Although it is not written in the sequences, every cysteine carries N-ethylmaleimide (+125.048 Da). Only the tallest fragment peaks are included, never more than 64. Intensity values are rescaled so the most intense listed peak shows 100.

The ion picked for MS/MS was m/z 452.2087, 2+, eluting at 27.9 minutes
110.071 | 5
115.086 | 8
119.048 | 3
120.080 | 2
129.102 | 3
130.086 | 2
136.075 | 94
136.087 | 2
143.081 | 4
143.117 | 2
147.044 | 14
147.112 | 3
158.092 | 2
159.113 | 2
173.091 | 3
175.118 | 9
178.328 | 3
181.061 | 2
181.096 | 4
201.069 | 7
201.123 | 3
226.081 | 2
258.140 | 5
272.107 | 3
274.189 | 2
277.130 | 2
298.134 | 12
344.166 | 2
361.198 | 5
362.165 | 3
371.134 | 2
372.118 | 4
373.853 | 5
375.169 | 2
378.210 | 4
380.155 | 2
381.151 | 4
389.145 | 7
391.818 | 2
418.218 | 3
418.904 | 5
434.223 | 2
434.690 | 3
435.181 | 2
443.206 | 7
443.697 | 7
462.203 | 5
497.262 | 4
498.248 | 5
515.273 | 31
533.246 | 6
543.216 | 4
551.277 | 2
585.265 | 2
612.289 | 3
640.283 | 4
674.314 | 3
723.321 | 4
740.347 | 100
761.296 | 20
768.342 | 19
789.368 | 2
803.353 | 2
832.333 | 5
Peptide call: YQ[-17.0265]NPGWR (0.50); alternatively YQN[-17.0265]PGWR (0.25)
The site of the modification is ambiguous.
Neutral mass: 902.403 Da
Identified fragments under the best match:
Imm-Y: 136.075
y1-17: 158.092
y1: 175.118
int(Q[-17.0265]N): 226.081
y4^2: 258.140
y2: 361.198
y6-17^2: 362.165
b3-18: 371.134
b3-17: 372.118
int(Q[-17.0265]NPG): 380.155
b3: 389.145
y3: 418.218
parent-18^2: 443.206
parent-17^2: 443.697
y4-18: 497.262
y4-17: 498.248
y4: 515.273
b5: 543.216
y5-17: 612.289
y6-17: 723.321
y6: 740.347

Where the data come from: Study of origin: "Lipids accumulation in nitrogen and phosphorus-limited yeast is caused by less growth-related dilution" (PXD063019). The study covers Yarrowia lipolytica and Rhodotorula toruloides. Sample details: strain: IFO0880; material: cells; method: label-free data-dependent acquisition, Orbitrap Fusion Lumos. Protease used: trypsin. Which fragmentation method? HCD.